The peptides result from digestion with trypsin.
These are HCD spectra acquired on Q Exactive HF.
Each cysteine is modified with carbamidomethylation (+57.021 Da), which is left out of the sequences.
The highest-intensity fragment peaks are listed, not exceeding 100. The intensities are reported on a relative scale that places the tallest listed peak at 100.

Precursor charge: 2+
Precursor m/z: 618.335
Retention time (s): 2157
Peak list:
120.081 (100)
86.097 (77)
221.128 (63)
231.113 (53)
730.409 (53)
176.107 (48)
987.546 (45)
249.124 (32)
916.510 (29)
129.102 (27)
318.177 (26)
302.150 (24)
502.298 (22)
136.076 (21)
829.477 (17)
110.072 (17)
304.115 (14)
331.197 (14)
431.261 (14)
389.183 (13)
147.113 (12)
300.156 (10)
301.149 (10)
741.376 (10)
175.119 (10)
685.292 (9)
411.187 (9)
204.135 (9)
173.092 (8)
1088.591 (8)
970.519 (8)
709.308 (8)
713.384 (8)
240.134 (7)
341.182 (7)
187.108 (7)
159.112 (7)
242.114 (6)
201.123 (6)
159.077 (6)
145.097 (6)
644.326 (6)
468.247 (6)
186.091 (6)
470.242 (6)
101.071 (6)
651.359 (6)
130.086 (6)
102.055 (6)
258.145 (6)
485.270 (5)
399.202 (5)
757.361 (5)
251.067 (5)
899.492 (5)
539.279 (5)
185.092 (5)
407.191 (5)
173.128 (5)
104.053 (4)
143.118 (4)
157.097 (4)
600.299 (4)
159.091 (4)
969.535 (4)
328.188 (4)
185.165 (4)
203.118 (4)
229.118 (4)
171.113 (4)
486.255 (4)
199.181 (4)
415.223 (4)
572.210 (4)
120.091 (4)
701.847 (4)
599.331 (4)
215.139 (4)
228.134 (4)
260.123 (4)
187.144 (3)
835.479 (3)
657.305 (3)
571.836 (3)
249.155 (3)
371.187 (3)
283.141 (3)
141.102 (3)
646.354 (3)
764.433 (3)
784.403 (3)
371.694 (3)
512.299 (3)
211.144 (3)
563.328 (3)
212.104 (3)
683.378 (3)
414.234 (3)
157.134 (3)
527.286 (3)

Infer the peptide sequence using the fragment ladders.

The neutral mass calculated from the precursor m/z 618.335 and charge 2+ is 1234.655 Da.

Starting from water plus a proton (19.018), the y series reads from the C-terminus:
y1 147.113: +128.095 = K
y2 204.135: +57.022 = G
y3 318.177: +114.042 = N
y4 431.261: +113.084 = L/I
y5 502.298: +71.037 = A
y7 730.409: +228.111 = a gap that fits D + L/I, or E + V, or M + P (order open)
y8 829.477: +99.068 = V
y9 916.510: +87.033 = S
y10 987.546: +71.036 = A
y11 1088.591: +101.045 = T
Taking the last y ion from MH+ leaves 147.07 = F

The b ladder begins at 1.007 (a proton) and is read from the N-terminus:
b2 249.124: +248.117 = a gap that fits F + T (order open)
b4 407.191: +158.067 = a gap that fits A + S, or G + T (order open)

So far the sequence reads FTASV<gap 228.111>ALNGK, with masses in place of the unread parts. Read L as L or I.

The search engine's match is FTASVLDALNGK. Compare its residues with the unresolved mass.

The gap of 228.111 is LD, calculated 228.111.
Calculated mass 1234.656 Da; observed 1234.655 Da.

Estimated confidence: almost certain
Explained peaks: 147.113 -> y1 +K, 204.135 -> y2 +G, 318.177 -> y3 +N, 431.261 -> y4 +L, 502.298 -> y5 +A, 730.409 -> y7 +LD, 829.477 -> y8 +V, 916.510 -> y9 +S, 987.546 -> y10 +A, 1088.591 -> y11 +T, 249.124 -> b2 +FT, 407.191 -> b4 +AS, 129.102 -> y1-H2O, 130.086 -> y1-NH3, 187.108 -> y2-NH3, 301.149 -> y3-NH3, 414.234 -> y4-NH3, 485.270 -> y5-NH3, 600.299 -> y6-NH3, 713.384 -> y7-NH3, 969.535 -> y10-H2O, 970.519 -> y10-NH3, 231.113 -> b2-H2O, 302.150 -> b3-H2O, 389.183 -> b4-H2O, 221.128 -> a2, 145.097 -> int(TA-CO), 159.077 -> int(AS), 173.092 -> int(TA), 201.123 -> int(LD-CO), 228.134 -> int(LN), 229.118 -> int(LD), 240.134 -> int(ASV-H2O), 242.114 -> int(TAS-H2O), 258.145 -> int(ASV), 260.123 -> int(TAS), 300.156 -> int(LDA), 328.188 -> int(VLD), 86.097 -> Imm-L/I, 120.081 -> Imm-F